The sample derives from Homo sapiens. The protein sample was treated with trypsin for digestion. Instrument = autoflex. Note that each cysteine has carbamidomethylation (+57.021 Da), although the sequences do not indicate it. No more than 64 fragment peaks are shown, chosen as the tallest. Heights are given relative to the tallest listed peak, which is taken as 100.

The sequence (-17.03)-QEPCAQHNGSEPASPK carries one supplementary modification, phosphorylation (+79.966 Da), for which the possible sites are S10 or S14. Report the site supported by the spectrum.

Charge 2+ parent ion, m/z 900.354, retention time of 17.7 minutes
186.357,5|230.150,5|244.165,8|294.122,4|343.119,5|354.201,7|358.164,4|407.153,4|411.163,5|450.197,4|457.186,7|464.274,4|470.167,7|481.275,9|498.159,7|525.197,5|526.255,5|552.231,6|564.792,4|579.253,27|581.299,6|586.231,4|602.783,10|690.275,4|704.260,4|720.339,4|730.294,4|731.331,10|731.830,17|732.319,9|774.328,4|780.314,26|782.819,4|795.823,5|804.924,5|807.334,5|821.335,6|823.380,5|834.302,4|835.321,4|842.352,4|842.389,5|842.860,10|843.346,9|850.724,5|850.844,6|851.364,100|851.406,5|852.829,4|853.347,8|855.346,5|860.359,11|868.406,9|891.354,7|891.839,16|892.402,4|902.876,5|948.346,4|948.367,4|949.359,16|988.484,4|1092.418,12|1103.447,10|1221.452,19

The assignment to S14 agrees with y5 at 579.253, b10 at 1092.418 and b11 at 1221.452, while the assignment to S10 does not. The site is S14: (-17.03)-QEPCAQHNGSEPAS(+79.97)PK.

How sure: very high, 99%
Identified fragments: {"y2": 244.165, "y3": 411.163, "internal PCAQ": 457.186, "a4": 470.167, "y5-H3PO4": 481.275, "b4": 498.159, "y10++": 552.231, "y5": 579.253, "y12-H3PO4++": 602.783, "y6-H2O": 690.275, "y14-H3PO4++": 731.331, "y14-H3PO4++ isotope": 731.830, "y14++": 780.314, "y8-NH3": 835.321, "precursor-H3PO4++": 851.364, "y9-H3PO4": 868.406, "precursor-H2O++": 891.354, "precursor-NH3++": 891.839, "b8": 948.367, "y9-NH3": 949.359, "b10": 1092.418, "y10": 1103.447, "b11": 1221.452}